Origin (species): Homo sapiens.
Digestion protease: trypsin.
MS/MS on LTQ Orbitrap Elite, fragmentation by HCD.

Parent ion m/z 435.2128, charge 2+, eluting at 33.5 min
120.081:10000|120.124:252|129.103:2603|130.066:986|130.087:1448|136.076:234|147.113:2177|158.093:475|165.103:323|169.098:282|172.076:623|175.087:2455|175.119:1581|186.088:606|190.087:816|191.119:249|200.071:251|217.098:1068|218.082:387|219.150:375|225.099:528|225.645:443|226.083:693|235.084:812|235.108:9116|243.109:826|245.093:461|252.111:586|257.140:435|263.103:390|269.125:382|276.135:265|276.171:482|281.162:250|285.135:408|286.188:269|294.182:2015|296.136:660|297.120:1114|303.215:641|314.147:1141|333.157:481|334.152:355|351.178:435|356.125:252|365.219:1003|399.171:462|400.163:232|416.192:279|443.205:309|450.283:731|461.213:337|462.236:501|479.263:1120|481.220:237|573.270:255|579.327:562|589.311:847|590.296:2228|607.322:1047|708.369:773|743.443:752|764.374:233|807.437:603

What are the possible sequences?
DFQNAFK
Posterior probability: 0.99

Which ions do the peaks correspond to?
  120.081 F immonium
  235.108 a2+
  129.103 y1-H2O+
  590.296 y5-NH3+
  147.113 y1+
  294.182 y2+
  130.087 y1-NH3+
  314.147 QNA internal
  479.263 y4+
  607.322 y5+
  365.219 y3+
  243.109 QN internal
  186.088 NA internal
  462.236 y4-NH3+
  276.171 y2-H2O+
  333.157 NAF internal
  158.093 NA-CO internal
  245.093 b2-H2O+
  263.103 b2+
  461.213 FQNA internal
  276.135 FQ internal

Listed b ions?
b2.

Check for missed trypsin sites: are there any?
Zero.